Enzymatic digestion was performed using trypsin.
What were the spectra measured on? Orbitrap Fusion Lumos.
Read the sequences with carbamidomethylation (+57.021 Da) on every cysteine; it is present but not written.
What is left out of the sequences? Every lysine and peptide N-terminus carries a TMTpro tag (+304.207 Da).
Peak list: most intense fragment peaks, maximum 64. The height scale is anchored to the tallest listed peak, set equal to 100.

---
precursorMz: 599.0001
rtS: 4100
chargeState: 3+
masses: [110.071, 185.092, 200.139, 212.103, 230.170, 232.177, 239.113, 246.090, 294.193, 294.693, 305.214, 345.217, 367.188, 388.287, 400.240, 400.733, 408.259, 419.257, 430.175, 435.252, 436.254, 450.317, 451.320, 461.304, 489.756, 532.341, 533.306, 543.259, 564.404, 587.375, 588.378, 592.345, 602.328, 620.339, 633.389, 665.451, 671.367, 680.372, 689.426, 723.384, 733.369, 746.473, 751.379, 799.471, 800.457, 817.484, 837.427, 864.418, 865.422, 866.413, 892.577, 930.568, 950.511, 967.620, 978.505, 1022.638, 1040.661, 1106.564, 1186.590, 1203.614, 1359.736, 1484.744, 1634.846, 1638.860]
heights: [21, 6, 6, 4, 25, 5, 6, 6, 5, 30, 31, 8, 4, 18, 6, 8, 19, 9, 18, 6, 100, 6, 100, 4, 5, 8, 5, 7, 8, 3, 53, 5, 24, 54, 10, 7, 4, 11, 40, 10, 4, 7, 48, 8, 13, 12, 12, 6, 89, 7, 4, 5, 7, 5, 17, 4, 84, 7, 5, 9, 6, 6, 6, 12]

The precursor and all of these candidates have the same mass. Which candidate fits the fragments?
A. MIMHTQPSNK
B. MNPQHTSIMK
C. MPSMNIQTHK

Option C. The counts of b and y ions that match are 4 for A, 4 for B and 16 for C.

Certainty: almost certain, 99%
Ion assignments: 110.071: immonium H; 185.092: internal PS; 239.113: internal TH; 246.090: internal MN; 294.693: y2++; 305.214: whole tag; 345.217: y3++; 400.240: y4-H2O++; 400.733: y4-NH3++; 408.259: a1; 430.175: internal PSMN; 436.254: b1; 451.320: y1; 533.306: b2; 543.259: internal PSMNI; 588.378: y2; 592.345: a3; 602.328: b3-H2O; 620.339: b3; 671.367: y9-H2O++; 680.372: y9++; 689.426: y3; 723.384: a4; 733.369: b4-H2O; 751.379: b4; 799.471: y4-H2O; 800.457: y4-NH3; 817.484: y4; 837.427: a5; 865.422: b5; 930.568: y5; 950.511: a6; 978.505: b6; 1106.564: b7; 1359.736: y9